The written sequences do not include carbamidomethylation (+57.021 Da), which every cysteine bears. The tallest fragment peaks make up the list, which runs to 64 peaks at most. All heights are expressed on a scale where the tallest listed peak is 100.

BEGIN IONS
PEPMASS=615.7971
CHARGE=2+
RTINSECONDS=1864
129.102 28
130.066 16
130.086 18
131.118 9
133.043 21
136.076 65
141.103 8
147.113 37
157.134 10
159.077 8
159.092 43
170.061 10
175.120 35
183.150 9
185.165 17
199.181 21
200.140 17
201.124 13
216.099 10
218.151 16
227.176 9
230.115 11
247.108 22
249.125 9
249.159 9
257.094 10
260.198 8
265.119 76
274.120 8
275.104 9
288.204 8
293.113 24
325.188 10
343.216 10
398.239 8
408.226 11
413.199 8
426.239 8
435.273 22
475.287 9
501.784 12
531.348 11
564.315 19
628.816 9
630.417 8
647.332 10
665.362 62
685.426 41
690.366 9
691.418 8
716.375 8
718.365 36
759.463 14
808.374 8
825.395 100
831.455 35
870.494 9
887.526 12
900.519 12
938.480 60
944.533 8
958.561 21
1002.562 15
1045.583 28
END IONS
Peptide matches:
#1 EYLCTEFLR 99%
Modified residues: only the fixed ones
Molecular formula: C55H83N13O17S
Monoisotopic mass: 1229.5751 Da
Matched intensity: 41%
Bond coverage: 7 of 8
Order not fixed by the main ion series: E1-Y2
Annotated peaks: 175.12 (y1), 288.20 (y2), 435.27 (y3), 564.32 (y4), 665.36 (y5), 825.40 (y6), 413.20 (y6²⁺), 938.48 (y7), 293.11 (b2), 808.37 (y6-NH3), 275.10 (b2-H2O), 265.12 (a2), 133.04 (Imm-C(cam)), 136.08 (Imm-Y)

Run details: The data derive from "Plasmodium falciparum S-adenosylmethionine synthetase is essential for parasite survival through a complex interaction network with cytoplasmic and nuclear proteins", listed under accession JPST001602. Sample conditions: organism: Plasmodium falciparum; strain: NF54; extract: streptavidin pull-down of biotinylated proteins; method: nanoLC-MS/MS Orbitrap Exploris 480 DDA positive mode. Enzyme: trypsin. For these spectra the fragmentation method was HCD.